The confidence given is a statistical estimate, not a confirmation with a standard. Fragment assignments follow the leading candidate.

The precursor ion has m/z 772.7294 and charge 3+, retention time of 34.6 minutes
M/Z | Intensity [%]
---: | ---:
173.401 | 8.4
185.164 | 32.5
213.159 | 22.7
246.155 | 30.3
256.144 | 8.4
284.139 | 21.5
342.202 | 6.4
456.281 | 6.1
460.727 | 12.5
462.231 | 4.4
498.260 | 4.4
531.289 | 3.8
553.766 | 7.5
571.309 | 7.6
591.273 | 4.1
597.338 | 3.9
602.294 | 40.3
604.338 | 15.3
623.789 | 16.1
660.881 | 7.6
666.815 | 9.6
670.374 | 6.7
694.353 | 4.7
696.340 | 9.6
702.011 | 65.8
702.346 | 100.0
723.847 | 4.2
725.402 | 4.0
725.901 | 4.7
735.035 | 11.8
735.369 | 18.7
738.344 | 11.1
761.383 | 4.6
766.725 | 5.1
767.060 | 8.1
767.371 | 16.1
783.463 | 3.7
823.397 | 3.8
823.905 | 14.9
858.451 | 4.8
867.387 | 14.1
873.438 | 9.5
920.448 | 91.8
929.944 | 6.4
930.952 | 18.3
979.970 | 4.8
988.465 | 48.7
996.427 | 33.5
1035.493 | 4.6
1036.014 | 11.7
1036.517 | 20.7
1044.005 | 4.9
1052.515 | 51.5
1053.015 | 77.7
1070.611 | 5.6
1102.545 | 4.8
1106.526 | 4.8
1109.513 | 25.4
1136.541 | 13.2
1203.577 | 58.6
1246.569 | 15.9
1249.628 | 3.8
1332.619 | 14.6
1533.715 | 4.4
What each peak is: a2 185.164; b2 213.159; y2 246.155; b4 456.281; y4 462.231; b5 571.309; y5 591.273; b11^2+ 604.338; y10^2+ 623.789; b12^2+ 660.881; b6 670.374; y18^3+ 702.011; y18^3+ M+1 702.346; y12^2+ 723.847; b13^2+ 725.402; b13^2+ M+1 725.901; y19^3+ 735.035; y19^3+ M+1 735.369; y6 738.344; precursor-H2O^3+ 766.725; precursor-NH3^3+ 767.060; b7 783.463; y14^2+ 823.905; y7 867.387; y15^2+ 873.438; y16^2+ 930.952; y17^2+ 988.465; y8 996.427; b18^2+ 1036.014; b18^2+ M+1 1036.517; y18-NH3^2+ 1044.005; y18^2+ 1052.515; y18^2+ M+1 1053.015; b10 1070.611; y9 1109.513; y10 1246.569; y13 1533.715
Hits:
- LVKDDVLSSIHIEEFETDAR, confident, 99%
Monoisotopic mass: 2315.1645 Da
Precursor error: +0.8 ppm
Explained intensity: 66%
Bond coverage: 16 of 19
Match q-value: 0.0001
Species: Ferrimicrobium acidiphilum
Neutral mass: 2315.166 Da
Order not fixed by the main ion series: S9-I10, T17-D18, A19-R20

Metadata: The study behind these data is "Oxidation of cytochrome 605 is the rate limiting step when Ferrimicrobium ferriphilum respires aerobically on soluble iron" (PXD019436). The sample derives from Ferrimicrobium acidiphilum DSM 19497. The sample: run type: fraction series; strain: DSM 19497; material: cells; fraction: basic reverse phase fraction 09. The digestion used trypsin. How were the spectra acquired? On Orbitrap Fusion, using HCD.